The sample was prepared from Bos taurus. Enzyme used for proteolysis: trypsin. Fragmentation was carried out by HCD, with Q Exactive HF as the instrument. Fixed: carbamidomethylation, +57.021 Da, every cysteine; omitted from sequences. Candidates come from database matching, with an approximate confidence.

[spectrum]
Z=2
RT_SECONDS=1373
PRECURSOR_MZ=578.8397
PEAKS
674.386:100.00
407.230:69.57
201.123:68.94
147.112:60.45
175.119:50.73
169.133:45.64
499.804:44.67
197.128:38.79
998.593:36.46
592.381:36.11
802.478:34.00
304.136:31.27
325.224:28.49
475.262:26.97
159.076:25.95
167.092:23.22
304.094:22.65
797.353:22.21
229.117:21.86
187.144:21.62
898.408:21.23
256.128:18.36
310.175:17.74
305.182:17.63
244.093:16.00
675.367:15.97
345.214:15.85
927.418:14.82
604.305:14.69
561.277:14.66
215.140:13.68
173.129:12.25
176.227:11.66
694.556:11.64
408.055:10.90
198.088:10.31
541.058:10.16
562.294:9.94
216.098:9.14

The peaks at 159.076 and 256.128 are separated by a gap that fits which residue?
A residue mass of 97.053, that of proline (P), matches the observed gap of 97.052.

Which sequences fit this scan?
{"SAPVKPGIPYK": "99%"}

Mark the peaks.
y1 = 147.11, b2 = 159.08, b3 = 256.13, y2 = 310.18, int. PVK = 325.22, y3 = 407.23, y9++ = 499.80, int. PVKPGI = 592.38, y6 = 674.39, y7 = 802.48, y9 = 998.59

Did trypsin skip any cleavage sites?
There are none.